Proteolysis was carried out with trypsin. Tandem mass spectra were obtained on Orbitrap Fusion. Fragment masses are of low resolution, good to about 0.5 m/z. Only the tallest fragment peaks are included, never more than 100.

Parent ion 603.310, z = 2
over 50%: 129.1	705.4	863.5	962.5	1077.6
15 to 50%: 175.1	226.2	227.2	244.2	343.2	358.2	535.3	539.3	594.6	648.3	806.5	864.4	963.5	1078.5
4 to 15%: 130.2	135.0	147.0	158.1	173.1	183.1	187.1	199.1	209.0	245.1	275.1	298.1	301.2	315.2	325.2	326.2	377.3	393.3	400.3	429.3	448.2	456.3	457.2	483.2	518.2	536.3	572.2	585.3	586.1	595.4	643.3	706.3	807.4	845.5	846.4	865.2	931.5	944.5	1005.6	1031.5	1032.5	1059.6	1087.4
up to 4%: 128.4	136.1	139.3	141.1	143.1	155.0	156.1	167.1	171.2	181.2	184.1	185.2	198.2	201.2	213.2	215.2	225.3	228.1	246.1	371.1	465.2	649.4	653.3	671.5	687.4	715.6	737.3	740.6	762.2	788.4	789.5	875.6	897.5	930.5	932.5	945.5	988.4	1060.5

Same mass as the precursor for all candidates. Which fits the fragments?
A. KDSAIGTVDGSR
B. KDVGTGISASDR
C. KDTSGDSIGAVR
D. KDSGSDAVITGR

B. Tally of matched b and y ions: 9 for A, 16 for B, 8 for C and 7 for D.

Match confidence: very high
Ions assigned: 158.1 y1-NH3; 175.1 y1; 226.2 b2-H2O; 244.2 b2; 315.2 a3; 325.2 b3-H2O; 343.2 b3; 377.3 y3; 400.3 b4; 448.2 y4; 483.2 b5-H2O; 518.2 y5-NH3; 535.3 y5; 536.3 y5 M+1; 539.3 y11^2+; 594.6 precursor-H2O^2+; 648.3 y6; 649.4 y6 M+1; 671.5 b7; 687.4 y7-H2O; 705.4 y7; 706.3 y7 M+1; 788.4 y8-H2O; 806.5 y8; 807.4 y8 M+1; 863.5 y9; 864.4 y9 M+1; 944.5 y10-H2O; 962.5 y10; 963.5 y10 M+1; 1031.5 b11; 1032.5 b11 M+1; 1059.6 y11-H2O; 1077.6 y11; 1078.5 y11 M+1